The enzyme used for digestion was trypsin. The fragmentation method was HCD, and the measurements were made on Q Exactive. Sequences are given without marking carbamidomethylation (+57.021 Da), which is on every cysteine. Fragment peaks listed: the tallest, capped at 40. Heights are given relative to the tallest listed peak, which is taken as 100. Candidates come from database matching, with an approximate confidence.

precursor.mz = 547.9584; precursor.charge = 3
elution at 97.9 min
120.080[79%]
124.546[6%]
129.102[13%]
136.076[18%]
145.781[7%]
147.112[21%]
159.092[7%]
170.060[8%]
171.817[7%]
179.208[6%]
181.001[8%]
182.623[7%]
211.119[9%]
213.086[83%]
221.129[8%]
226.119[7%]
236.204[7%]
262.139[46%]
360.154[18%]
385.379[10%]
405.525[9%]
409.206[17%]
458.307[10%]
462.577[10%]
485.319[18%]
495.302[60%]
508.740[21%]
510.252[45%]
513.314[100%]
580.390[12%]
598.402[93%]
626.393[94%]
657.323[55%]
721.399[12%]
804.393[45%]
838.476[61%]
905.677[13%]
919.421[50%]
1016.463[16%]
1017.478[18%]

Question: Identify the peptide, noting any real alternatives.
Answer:
1. ARVVSLPDFFTFDK | very high

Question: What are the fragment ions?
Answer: y1 147.11 | y2 262.14 | y3 409.21 | y4 510.25 | y5 657.32 | y6 804.39 | y7 919.42 | y8 1016.46 | y8++ 508.74 | b5 513.31 | b6 626.39 | b8 838.48 | y1-H2O 129.10 | b2-NH3 211.12 | b5-H2O 495.30 | a5 485.32 | a6 598.40 | internal PD 213.09 | internal PDF 360.15 | immonium F 120.08

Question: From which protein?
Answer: Transketolase 1 (TKL1, P23254), residues 583 to 596.